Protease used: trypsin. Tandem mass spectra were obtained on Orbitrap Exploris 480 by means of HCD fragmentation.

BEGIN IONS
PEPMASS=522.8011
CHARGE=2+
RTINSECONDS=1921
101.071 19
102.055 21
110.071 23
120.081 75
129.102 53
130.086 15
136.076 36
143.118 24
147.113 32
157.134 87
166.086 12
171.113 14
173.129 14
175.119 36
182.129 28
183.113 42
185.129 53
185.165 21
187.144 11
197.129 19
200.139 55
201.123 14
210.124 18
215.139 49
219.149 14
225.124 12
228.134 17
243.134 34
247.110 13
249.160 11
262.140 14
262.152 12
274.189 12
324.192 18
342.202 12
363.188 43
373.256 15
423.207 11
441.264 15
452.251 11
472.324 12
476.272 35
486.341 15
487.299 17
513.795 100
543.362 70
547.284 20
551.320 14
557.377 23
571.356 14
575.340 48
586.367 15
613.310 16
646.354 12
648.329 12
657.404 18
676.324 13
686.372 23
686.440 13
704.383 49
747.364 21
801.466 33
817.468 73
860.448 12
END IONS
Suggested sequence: QVLQ(+0.98)VITDK
Chance of being right: 99%
Chemical formula: C46H81N11O16
Monoisotopic mass: 1043.5863 Da
Precursor mass error: +1.3 ppm
Share of listed intensity explained: 38%
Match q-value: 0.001
Protein match: Large ribosomal subunit protein bL17 (rplQ, A0A2A2UJ92)
Protein positions: 65-73
Order not fixed by the main ion series: Q1-V2
Marked peaks:
513.795 → prec-H2O++
817.468 → y7
200.139 → a2
129.102 → y1-H2O
704.383 → y6
575.340 → y5
363.188 → y3
476.272 → y4
147.113 → y1
686.372 → y6-H2O
101.071 → a1
210.124 → b2-H2O
324.192 → b3-NH3
228.134 → b2
130.086 → y1-NH3
262.140 → y2
551.320 → b5-H2O
342.202 → internal VLQ(+0.98)
452.251 → b4-H2O